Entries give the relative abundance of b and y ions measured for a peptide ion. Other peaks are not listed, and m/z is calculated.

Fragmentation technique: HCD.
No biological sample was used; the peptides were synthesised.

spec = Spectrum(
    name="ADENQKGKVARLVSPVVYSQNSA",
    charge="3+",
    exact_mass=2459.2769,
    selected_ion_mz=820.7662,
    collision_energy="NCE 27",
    peak_list={177.0870: (8, "y(2)"), 187.0713: (2, "b(2)"), 291.1299: (10, "y(3)"), 419.1885: (3, "y(4)"), 506.2205: (6, "y(5)"), 558.2155: (2, "b(5)"), 655.8624: (2, "b(12)++"), 669.2839: (15, "y(6)"), 705.3966: (12, "b(13)++"), 768.3522: (2, "y(7)"), 797.4390: (4, "b(15)++"), 846.9732: (46, "b(16)++"), 887.9941: (4, "y(17)++"), 896.5074: (100, "b(17)++"), 978.0391: (39, "b(18)++"), 1021.5551: (25, "b(19)++"), 1085.5844: (26, "b(20)++"), 1142.6058: (8, "b(21)++")}
)

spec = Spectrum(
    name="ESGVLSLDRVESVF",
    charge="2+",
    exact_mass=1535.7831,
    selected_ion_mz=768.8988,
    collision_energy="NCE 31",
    peak_list={166.0863: (32, "y(1)"), 217.0819: (12, "b(2)"), 265.1547: (17, "y(2)"), 274.1034: (38, "b(3)"), 352.1867: (2, "y(3)"), 373.1718: (38, "b(4)"), 479.2536: (2, "b(9)++"), 481.2293: (1, "y(4)"), 486.2558: (12, "b(5)"), 528.7878: (3, "b(10)++"), 573.2878: (3, "b(6)"), 593.3091: (5, "b(11)++"), 636.8251: (5, "b(12)++"), 736.3988: (11, "y(6)"), 851.4258: (28, "y(7)"), 957.5000: (8, "b(9)"), 964.5098: (31, "y(8)"), 1051.5419: (100, "y(9)"), 1056.5684: (11, "b(10)"), 1164.6259: (94, "y(10)"), 1185.6110: (23, "b(11)"), 1263.6943: (2, "y(11)"), 1272.6431: (26, "b(12)"), 1320.7158: (12, "y(12)"), 1371.7114: (8, "b(13)")}
)

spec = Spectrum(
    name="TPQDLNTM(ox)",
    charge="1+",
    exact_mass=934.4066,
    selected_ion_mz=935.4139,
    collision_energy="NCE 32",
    peak_list={166.0532: (10, "y(1)"), 199.1077: (14, "b(2)"), 267.1009: (27, "y(2)"), 327.1663: (9, "b(3)"), 381.1439: (10, "y(3)"), 442.1932: (100, "b(4)"), 555.2773: (49, "b(5)"), 609.2549: (3, "y(5)"), 669.3203: (33, "b(6)"), 737.3134: (3, "y(6)"), 770.3679: (20, "b(7)"), 834.3662: (13, "y(7)")}
)

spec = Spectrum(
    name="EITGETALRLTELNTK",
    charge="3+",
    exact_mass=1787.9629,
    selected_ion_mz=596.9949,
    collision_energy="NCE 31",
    peak_list={147.1128: (13, "y(1)"), 243.1339: (10, "b(2)"), 248.1605: (7, "y(2)"), 362.2034: (4, "y(3)"), 475.2875: (7, "y(4)"), 487.7851: (2, "y(8)++"), 544.3271: (6, "y(9)++"), 579.8457: (12, "y(10)++"), 604.3301: (2, "y(5)"), 630.3695: (48, "y(11)++"), 694.8908: (26, "y(12)++"), 705.3777: (5, "y(6)"), 714.3907: (10, "b(13)++"), 723.4016: (73, "y(13)++"), 773.9254: (100, "y(14)++"), 818.4618: (2, "y(7)"), 1084.5997: (2, "b(10)"), 1185.6473: (4, "b(11)")}
)

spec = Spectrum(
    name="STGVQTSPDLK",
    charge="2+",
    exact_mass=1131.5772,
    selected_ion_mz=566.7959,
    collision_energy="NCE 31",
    peak_list={147.1128: (10, "y(1)"), 189.0870: (34, "b(2)"), 246.1084: (35, "b(3)"), 260.1969: (48, "y(2)"), 280.1579: (2, "y(5)++"), 345.1768: (22, "b(4)"), 375.2238: (2, "y(3)"), 394.7111: (12, "y(7)++"), 472.2766: (56, "y(4)"), 473.2354: (2, "b(5)"), 523.2798: (5, "y(10)++"), 559.3086: (37, "y(5)"), 660.3563: (84, "y(6)"), 788.4149: (100, "y(7)"), 887.4833: (16, "y(8)"), 944.5048: (73, "y(9)")}
)